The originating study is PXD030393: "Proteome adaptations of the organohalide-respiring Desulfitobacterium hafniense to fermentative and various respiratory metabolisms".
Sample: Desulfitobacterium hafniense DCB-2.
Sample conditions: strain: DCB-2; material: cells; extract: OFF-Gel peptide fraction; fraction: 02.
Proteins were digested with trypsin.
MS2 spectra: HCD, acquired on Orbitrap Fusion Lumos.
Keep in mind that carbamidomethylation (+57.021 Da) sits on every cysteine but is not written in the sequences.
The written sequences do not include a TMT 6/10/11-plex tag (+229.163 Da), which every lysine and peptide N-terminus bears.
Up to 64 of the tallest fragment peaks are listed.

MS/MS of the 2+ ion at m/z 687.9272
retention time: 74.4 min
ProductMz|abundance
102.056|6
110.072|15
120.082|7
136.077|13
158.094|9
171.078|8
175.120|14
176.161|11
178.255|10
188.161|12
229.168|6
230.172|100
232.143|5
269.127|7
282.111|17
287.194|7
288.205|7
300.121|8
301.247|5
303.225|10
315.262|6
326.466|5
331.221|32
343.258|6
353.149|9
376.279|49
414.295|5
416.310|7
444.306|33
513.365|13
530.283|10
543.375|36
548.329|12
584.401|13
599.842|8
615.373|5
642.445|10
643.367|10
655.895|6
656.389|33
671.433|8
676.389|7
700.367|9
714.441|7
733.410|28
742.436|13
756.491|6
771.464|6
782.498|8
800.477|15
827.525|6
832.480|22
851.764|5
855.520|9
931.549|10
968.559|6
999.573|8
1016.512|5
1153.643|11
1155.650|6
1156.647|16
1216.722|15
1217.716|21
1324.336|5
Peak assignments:
376.279: y1 +K
548.329: y3 +GD
676.389: y5 +GA
733.410: y6 +G
832.480: y7 +V
931.549: y8 +V
331.221: b1 +T
444.306: b2 +L
543.375: b3 +V
642.445: b4 +V
756.491: b6 +GG
827.525: b7 +A
999.573: b9 +GD
303.225: a1
416.310: a2
230.172: whole tag
Matches:
  TLVVGGAGDK, probability 99%
Modified residues: only the fixed ones
Theoretical neutral mass: 1373.8284 Da
Mass error: +8.3 ppm
Cleavages seen: 8 of 9
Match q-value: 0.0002
From protein: 60 kDa chaperonin (Dhaf_0716, B8FVZ4)
Residues: 332-341
Organism: Desulfitobacterium hafniense
Precursor neutral mass: 1373.840 Da